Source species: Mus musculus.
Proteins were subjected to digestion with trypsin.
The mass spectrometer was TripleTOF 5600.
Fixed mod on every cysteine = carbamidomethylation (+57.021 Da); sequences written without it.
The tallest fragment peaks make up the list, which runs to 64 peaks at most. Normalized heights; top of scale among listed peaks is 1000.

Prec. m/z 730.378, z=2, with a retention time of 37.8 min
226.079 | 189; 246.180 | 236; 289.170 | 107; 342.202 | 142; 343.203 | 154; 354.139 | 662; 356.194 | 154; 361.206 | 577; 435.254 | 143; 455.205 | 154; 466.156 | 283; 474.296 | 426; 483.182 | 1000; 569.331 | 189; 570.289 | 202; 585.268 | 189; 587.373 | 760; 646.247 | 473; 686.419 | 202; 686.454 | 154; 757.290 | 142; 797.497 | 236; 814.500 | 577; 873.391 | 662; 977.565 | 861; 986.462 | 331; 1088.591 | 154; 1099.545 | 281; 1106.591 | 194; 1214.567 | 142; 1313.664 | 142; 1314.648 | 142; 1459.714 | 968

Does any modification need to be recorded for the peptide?
Yes, the peptide is modified: cyclisation to pyroglutamate on the N-terminus.

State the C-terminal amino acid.
Lysine [K].

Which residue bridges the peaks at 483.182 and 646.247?
Gap of 163.065 observed, consistent with residue mass 163.063 for tyrosine (Y).

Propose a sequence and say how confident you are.
* [Gln->pyro-Glu]-QNQEYQVLLDVK [very strong, 99%]

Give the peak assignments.
246.18: y2, 361.21: y3, 474.30: y4, 587.37: y5, 686.45: y6, 814.50: y7, 977.57: y8, 1106.59: y9, 226.08: b2, 354.14: b3, 483.18: b4, 646.25: b5, 873.39: b7, 986.46: b8, 1099.55: b9, 1214.57: b10, 343.20: y3-H2O, 1088.59: y9-H2O, 466.16: b4-NH3, 757.29: b6-NH3, 342.20: internal LLD

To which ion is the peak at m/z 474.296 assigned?
Ion: y4. m/z: 474.296. Corresponds to the last 4 residues (LDVK), charge 1+.

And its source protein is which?
Keratin, type I cuticular Ha1 (Krt31, Q61765), residues 335 to 346 (shared; other genes: 1).

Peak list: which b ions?
b2, b3, b4, b5, b7, b8, b9 and b10.

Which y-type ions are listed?
y2, y3, y4, y5, y6, y7, y8 and y9.